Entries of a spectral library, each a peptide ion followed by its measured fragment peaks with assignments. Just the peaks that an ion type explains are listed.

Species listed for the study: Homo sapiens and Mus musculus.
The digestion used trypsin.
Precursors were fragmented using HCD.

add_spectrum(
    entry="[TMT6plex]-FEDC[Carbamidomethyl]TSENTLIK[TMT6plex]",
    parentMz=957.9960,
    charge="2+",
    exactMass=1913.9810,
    ions=[(1296.534,7,"b9-NH3"),(1294.684,5,"y9"),(1212.514,6,"b8"),(1098.454,9,"b7"),(951.397,5,"b6-H2O"),(949.483,9,"p-NH3^2"),(817.524,9,"y5"),(781.334,8,"b4"),(703.494,7,"y4"),(621.307,29,"b3"),(602.439,6,"y3"),(506.280,13,"b2"),(489.359,20,"y2"),(377.238,9,"b1"),(376.275,57,"y1"),(349.243,11,"a1"),(230.170,100,"intact tag")]
)
Confidence: 99%

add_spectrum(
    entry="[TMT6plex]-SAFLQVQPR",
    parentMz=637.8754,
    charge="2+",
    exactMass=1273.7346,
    ions=[(1003.580,6,"b7"),(958.541,11,"y8"),(887.507,9,"y7"),(875.515,15,"b6"),(776.447,43,"b5"),(748.448,7,"a5"),(740.438,6,"y6"),(648.390,28,"b4"),(629.872,8,"p-H2O^2 13C2"),(629.369,6,"p-H2O^2 13C"),(628.872,5,"p-H2O^2"),(627.354,5,"y5"),(620.396,4,"a4"),(535.306,37,"b3"),(507.311,8,"a3"),(499.294,6,"y4"),(400.229,5,"y3"),(388.239,13,"b2"),(383.204,3,"y3-NH3"),(360.243,4,"a2"),(317.202,13,"b1"),(289.207,7,"a1"),(272.171,19,"y2"),(255.145,36,"y2-NH3"),(230.170,100,"intact tag"),(175.118,15,"y1"),(158.092,7,"y1-NH3"),(120.081,4,"Imm-F"),(112.087,3,"Imm-R-NH3")]
)
Confidence: 99%